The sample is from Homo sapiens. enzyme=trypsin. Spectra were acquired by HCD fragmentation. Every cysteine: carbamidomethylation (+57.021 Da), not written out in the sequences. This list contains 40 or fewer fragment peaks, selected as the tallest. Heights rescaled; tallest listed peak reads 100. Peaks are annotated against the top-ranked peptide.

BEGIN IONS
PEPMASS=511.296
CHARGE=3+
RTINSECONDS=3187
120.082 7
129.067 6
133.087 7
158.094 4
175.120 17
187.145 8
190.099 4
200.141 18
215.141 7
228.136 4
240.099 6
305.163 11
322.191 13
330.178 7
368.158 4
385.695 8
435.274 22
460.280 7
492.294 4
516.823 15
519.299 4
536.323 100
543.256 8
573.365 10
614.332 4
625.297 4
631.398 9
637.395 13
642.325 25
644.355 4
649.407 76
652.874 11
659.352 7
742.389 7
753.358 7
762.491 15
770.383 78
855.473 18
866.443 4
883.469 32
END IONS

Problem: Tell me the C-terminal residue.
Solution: Residue: arginine (R).

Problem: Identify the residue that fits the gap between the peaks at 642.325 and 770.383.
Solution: Gap 128.058: glutamine (Q), residue mass 128.059.

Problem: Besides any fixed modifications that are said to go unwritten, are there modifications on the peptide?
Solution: Yes, the peptide carries deamidation on Q5.

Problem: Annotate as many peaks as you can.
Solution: imm F = 120.082 | y(1)-NH3 = 158.094 | y(1) = 175.120 | internal LT-CO = 187.145 | a(2) = 200.141 | internal LT = 215.141 | b(2) = 228.136 | y(2)-NH3 = 305.163 | y(2) = 322.191 | b(6)(2+) = 385.695 | y(3) = 435.274 | y(4)-NH3 = 519.299 | y(4) = 536.323 | internal REQ(deam)Q = 543.256 | a(5) = 614.332 | b(5)-NH3 = 625.297 | y(5)-H2O = 631.398 | b(5) = 642.325 | y(10)-NH3(2+) = 644.355 | y(5) = 649.407 | y(10)(2+) = 652.874 | a(6) = 742.389 | b(6)-NH3 = 753.358 | y(6) = 762.491 | b(6) = 770.383 | a(7) = 855.473 | b(7)-NH3 = 866.443 | b(7) = 883.469

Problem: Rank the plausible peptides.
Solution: NIREQ(deam)QILTLFR
Match probability: 98%

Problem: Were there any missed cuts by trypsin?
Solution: 1, on the C-terminal side of R3.

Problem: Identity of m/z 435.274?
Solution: m/z 435.274 corresponds to y(3), i.e. the last 3 residues (LFR), charge 1+.

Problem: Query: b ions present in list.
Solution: b2, b5, b6 and b7.